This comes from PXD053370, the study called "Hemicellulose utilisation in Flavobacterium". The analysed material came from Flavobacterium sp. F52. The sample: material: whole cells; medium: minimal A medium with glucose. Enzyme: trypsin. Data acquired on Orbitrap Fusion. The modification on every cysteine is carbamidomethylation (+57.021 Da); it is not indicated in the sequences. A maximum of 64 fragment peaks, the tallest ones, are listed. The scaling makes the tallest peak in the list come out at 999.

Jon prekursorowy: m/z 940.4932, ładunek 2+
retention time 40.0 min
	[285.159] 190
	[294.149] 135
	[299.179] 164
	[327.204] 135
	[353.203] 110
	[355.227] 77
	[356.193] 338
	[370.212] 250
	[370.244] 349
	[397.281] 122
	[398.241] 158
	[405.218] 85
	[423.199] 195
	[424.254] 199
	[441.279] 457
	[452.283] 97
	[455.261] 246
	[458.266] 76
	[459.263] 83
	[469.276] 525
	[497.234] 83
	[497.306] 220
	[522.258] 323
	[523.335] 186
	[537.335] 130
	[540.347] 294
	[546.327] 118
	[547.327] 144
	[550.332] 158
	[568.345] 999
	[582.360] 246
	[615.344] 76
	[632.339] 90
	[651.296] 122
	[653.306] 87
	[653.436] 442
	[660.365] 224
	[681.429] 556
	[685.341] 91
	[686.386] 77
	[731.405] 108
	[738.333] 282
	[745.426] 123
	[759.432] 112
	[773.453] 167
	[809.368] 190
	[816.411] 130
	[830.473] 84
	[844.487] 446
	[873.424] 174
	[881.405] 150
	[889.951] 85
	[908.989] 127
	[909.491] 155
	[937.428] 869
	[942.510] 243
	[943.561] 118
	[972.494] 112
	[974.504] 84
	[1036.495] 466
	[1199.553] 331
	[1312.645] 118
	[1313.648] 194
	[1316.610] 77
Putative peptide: LAGGVAVLYVGAASEVEM[+15.9949]K
Certainty: 99%
Calculated mass: 1878.9761 Da; Backbone bonds with an ion: 11 of 18; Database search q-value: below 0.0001; Precursor neutral mass: 1878.972 Da; Order not shown by the fragments: L1-V5, G11-A12, V16-E17, M18-K19
Marked peaks: 294.149 [y2], 327.204 [int(GVAV)], 370.244 [a5], 398.241 [b5], 441.279 [a6], 469.276 [b6], 522.258 [y4], 540.347 [a7], 550.332 [b7-H2O], 568.345 [b7], 651.296 [y5], 653.436 [a8], 681.429 [b8], 738.333 [y6], 809.368 [y7], 816.411 [y8-CH4SO], 844.487 [b9], 873.424 [y9-CH4SO], 937.428 [y9], 943.561 [b10], 972.494 [y10-CH4SO], 1036.495 [y10], 1199.553 [y11], 1312.645 [y12]